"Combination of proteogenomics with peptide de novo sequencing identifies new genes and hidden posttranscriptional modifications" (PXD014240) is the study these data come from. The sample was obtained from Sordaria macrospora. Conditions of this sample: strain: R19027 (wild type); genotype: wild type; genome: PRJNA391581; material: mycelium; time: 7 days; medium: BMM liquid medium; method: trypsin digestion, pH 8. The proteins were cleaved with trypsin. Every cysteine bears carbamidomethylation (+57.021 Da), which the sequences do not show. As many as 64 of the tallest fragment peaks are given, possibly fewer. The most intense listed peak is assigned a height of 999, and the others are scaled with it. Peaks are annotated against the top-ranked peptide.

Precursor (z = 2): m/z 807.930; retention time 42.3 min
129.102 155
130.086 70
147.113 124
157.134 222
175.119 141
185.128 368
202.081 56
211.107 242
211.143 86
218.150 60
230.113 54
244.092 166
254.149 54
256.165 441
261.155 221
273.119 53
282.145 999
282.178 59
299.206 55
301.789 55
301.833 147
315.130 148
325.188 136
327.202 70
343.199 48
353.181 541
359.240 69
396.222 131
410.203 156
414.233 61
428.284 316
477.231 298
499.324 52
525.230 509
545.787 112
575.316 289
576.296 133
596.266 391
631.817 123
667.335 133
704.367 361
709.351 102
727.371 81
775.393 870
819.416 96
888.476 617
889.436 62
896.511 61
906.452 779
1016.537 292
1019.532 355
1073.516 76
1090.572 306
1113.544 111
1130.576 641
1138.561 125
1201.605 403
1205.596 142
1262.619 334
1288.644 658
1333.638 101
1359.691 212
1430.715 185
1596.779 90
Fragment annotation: 157.134 is a2 | 175.119 is y1 | 185.128 is b2 | 230.113 is internal-AAS | 256.165 is b3 | 273.119 is internal-SAN | 299.206 is a4 | 327.202 is b4 | 343.199 is internal-LAAS | 359.240 is y3 | 396.222 is b5-H2O | 414.233 is b5 | 575.316 is y5 | 727.371 is b8 | 775.393 is y7 | 888.476 is y8 | 1016.537 is y9 | 1113.544 is y10-NH3 | 1130.576 is y10 | 1201.605 is y11 | 1288.644 is y12 | 1359.691 is y13 | 1430.715 is y14
Peptide: ALAASANQIAESEAIR
Confidence: confident
Lower-ranked matches: none in contention
Chemical formula: C67H115N21O25; Share of listed intensity explained: 42%; Protein: Mitochondrial import inner membrane translocase subunit TIM44 (SMACR_02949, A0A8S9A338); Position in protein: 169-184; Measured neutral mass: 1613.845 Da; Residues the ladder does not order: A1-L2, A10-E11, S12-E13, A14-I15